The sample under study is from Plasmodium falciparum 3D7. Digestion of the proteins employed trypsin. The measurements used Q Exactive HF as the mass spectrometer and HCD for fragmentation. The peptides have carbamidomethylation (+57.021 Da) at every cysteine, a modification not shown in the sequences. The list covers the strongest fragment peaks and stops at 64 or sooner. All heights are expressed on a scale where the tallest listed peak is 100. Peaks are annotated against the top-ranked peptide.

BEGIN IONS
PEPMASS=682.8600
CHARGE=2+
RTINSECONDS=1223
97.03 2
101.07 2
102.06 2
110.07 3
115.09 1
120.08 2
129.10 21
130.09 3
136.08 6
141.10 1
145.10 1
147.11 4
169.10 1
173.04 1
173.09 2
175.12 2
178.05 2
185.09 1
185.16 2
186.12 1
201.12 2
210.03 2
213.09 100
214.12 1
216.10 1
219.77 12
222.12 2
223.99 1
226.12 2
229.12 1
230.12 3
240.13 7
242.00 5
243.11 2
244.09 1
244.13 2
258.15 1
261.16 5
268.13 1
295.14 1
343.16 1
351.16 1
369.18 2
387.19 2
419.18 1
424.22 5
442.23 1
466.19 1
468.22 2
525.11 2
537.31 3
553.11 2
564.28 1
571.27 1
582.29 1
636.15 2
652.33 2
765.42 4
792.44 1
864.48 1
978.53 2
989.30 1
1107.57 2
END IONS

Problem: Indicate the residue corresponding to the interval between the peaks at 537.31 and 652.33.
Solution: Gap of 115.02 observed, consistent with residue mass 115.03 for aspartate (D).

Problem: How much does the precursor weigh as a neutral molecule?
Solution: In daltons, 1363.705, from (m/z − 1.00728) × 2.

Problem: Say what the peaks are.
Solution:
147.11	y1 +K
261.16	y2 +N
424.22	y3 +Y
537.31	y4 +I
652.33	y5 +D
765.42	y6 +I
864.48	y7 +V
978.53	y8 +N
1107.57	y9 +E
258.15	b2 +EK
387.19	b3 +E
129.10	y1-H2O
130.09	y1-NH3
244.13	y2-NH3
240.13	b2-H2O
369.18	b3-H2O
582.29	b5-H2O
102.06	a1
343.16	int(ENV)
442.23	int(NVID)
136.08	imm Y

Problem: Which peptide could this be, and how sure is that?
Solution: EKENVIDIYNK [high, 99%]

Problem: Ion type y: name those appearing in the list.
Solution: y1, y2, y3, y4, y5, y6, y7, y8 and y9.

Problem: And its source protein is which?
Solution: Exosome complex exonuclease RRP44 (PF3D7_1359300, Q8IDB6), residues 411 to 421.

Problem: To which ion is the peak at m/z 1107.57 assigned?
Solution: The peak at m/z 1107.57 is the ion y9, which here means the last 9 residues (ENVIDIYNK), charge 1+.